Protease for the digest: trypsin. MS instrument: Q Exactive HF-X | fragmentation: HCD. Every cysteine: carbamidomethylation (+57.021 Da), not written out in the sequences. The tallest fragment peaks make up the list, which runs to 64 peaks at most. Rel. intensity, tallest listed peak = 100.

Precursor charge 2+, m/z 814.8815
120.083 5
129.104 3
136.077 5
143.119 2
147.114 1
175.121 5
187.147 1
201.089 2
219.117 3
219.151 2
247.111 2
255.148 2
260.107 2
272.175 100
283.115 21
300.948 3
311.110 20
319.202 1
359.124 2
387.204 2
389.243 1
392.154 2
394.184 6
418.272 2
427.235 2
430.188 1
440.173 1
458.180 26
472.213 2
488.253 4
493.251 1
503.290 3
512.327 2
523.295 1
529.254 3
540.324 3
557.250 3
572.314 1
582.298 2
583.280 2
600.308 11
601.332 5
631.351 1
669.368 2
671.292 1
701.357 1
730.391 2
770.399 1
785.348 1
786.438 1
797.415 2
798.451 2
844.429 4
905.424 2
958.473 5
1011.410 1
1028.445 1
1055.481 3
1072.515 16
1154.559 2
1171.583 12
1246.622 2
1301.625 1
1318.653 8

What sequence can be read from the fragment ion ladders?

The precursor appears at m/z 814.8815 with charge 2+; its neutral mass is 1627.748 Da.

y ladder from the C-terminus, baseline water + proton = 19.018:
y1 175.121: +156.103 = R
y2 272.175: +97.054 = P
y3 387.204: +115.029 = D
y4 488.253: +101.049 = T
y? 844.429: +356.176 = an unassigned stretch
y? 958.473: +114.044 = N
y? 1072.515: +114.042 = N
y? 1171.583: +99.068 = V
y? 1318.653: +147.070 = F
Step from the final y ion to the whole peptide (MH+): 310.10 = a gap that could be M(+15.99) + Y

In the b series, reading runs from the N-terminus and begins at a proton (1.007):
b2 311.110: +310.103 = a gap that could be M(+15.99) + Y
b3 458.180: +147.070 = F
b4 557.250: +99.070 = V
b5 671.292: +114.042 = N

Reading, N- to C-terminus: <310.103>FVNN<356.176>TDPR (unresolved stretches are given as masses).

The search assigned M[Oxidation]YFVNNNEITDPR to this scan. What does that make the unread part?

Gap 310.103 -> M[Oxidation]Y (310.099)
Gap 356.176 -> NEI (356.170)
The peptide's calculated mass is 1627.730 Da.

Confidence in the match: secure, 99%
Annotation:
imm. F: 120.083
imm. Y: 136.077
y1: 175.121
b2-CH4SO: 247.111
y2-NH3: 255.148
y2: 272.175
a2: 283.115
b2: 311.110
y3: 387.204
b3-CH4SO: 394.184
a3: 430.188
b3-H2O: 440.173
b3: 458.180
y4: 488.253
b4-CH4SO: 493.251
a4: 529.254
b4: 557.250
b5: 671.292
y7: 844.429
y8: 958.473
y9-NH3: 1055.481
y9: 1072.515
y10-NH3: 1154.559
y10: 1171.583
y11-NH3: 1301.625
y11: 1318.653